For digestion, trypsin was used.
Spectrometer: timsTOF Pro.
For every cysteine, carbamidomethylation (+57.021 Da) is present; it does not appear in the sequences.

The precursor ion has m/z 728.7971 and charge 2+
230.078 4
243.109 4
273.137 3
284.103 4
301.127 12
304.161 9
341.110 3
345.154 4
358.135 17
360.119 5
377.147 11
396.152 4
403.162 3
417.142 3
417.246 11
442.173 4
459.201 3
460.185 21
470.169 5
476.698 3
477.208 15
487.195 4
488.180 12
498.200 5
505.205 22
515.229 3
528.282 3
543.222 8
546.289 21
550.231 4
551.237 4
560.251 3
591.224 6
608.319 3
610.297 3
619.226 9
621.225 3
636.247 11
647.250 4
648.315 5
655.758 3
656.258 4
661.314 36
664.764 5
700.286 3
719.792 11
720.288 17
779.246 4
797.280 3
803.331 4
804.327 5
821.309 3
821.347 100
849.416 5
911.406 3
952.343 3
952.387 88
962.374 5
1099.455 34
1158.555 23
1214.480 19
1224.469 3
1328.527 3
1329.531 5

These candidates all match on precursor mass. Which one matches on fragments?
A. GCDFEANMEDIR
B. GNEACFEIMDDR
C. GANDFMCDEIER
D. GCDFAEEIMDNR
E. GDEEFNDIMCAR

Answer: C
A count of matched b and y ions gives 1 for A, 2 for B, 17 for C, 2 for D and 1 for E.

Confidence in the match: confident, 99%
Matched peaks: 304.16 y2, 417.25 y3, 546.29 y4, 661.31 y5, 821.35 y6, 952.39 y7, 476.70 y7²⁺, 1099.46 y8, 550.23 y8²⁺, 1214.48 y9, 1328.53 y10, 664.76 y10²⁺, 700.29 y11²⁺, 243.11 b3, 358.14 b4, 505.21 b5, 636.25 b6, 528.28 y4-H2O, 803.33 y6-H2O, 804.33 y6-NH3, 655.76 y10-H2O²⁺, 656.26 y10-NH3²⁺, 341.11 b4-NH3, 487.20 b5-H2O, 488.18 b5-NH3, 779.25 b7-NH3, 477.21 a5, 719.79 p-H2O²⁺, 720.29 p-NH3²⁺, 230.08 int ND, 377.15 int NDF, 1329.53 y10 iso1